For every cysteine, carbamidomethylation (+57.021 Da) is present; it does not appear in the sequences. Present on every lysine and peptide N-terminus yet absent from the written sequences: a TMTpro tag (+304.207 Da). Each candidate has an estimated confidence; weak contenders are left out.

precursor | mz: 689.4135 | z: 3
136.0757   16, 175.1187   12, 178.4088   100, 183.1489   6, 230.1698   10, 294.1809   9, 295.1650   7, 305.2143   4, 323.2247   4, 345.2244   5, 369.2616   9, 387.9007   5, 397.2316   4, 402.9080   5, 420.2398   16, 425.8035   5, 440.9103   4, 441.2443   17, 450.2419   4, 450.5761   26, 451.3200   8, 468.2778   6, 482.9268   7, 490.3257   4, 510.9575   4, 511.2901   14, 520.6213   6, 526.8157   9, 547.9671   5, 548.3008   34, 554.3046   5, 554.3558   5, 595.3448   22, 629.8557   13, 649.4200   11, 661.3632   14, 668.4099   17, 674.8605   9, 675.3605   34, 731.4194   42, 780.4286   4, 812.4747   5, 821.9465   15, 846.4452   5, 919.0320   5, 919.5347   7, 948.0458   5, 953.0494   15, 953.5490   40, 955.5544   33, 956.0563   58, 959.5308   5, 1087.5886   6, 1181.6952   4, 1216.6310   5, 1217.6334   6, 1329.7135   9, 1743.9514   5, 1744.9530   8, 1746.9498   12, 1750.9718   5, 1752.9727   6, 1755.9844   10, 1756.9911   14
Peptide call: KLEQLDWTVGLR
Certainty: high, 99%
Mods: only the fixed ones
Error: +0.3 ppm
Matched intensity: 17%
Bonds covered: 8 of 11
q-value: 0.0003
Protein match: Gem-associated protein 4 (GEMIN4, P57678)
Fragment matches: y6+ 731.4194, b6++ 668.4099, y1+ 175.1187, b1++ 369.2616, y11+ 1329.7135, y10+ isotope 1217.6334, y9+ 1087.5886, b4++ 554.3558, y7+ 846.4452, b2++ 425.8035, y10+ 1216.6310, y8+ 959.5308, y3+ 345.2244, cleaved tag 305.2143, b3++ 490.3257

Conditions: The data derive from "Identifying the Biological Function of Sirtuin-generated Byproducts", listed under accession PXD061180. The sample was sourced from Homo sapiens. Recorded for this sample: strain: HCT116; material: cell lysate; extract: soluble fraction after 48-58 °C heat gradient; multiplexed treatments: water control, O-acetyl-ADP-ribose, ADP-ribose, nicotinamide, NAD, AMP (1 mM each). Digestion protease: trypsin. Acquisition details: instrument Orbitrap Fusion Lumos, fragmentation HCD.